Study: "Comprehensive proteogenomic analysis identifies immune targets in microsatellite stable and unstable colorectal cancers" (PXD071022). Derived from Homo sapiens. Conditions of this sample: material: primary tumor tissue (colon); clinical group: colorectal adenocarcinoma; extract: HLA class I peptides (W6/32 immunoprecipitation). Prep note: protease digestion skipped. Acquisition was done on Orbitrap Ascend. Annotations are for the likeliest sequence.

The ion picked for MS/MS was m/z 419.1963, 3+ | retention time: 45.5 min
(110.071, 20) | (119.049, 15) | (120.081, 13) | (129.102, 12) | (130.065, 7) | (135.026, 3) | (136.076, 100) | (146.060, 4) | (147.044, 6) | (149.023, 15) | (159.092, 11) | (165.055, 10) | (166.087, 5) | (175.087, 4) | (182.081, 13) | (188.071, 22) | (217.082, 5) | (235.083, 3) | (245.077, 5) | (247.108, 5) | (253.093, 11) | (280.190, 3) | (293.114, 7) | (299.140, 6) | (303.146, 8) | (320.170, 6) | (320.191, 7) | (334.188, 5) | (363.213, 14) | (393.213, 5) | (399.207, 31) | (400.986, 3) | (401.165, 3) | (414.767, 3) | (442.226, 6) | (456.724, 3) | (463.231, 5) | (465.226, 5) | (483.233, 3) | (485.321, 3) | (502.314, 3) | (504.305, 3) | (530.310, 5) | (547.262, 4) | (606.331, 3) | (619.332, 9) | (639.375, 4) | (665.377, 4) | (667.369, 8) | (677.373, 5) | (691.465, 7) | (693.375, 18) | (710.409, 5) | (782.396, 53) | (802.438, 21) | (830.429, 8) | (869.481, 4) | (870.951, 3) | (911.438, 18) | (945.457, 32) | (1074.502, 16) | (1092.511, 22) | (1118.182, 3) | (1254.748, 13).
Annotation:
- 182.08: y1 +Y
- 465.23: y7^2
- 1092.51: y8 +Y
- 483.23: b3 +YYR
- 693.38: b5 +PL
- 830.43: b6 +H
- 945.46: b7 +D
- 1074.50: b8 +E
- 293.11: y2-H2O
- 911.44: y7-H2O
- 299.14: a2
- 665.38: a5
- 802.44: a6
- 463.23: internal-PLHD
- 504.31: internal-RPLH
- 530.31: internal-YRPL
- 110.07: imm(H)
- 136.08: imm(Y)
Sequences that fit: {"YYRPLHDEY": 0.99}
Modifications: none
Calculated monoisotopic mass: 1254.5669 Da
Cleavages seen: 7 of 8
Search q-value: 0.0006
From protein: DENN domain-containing protein 3 (DENND3, A2RUS2)
Location: 82-90
Taxon: Homo sapiens
Observed mass: 1254.567 Da
Order not shown by the fragments: P4-L5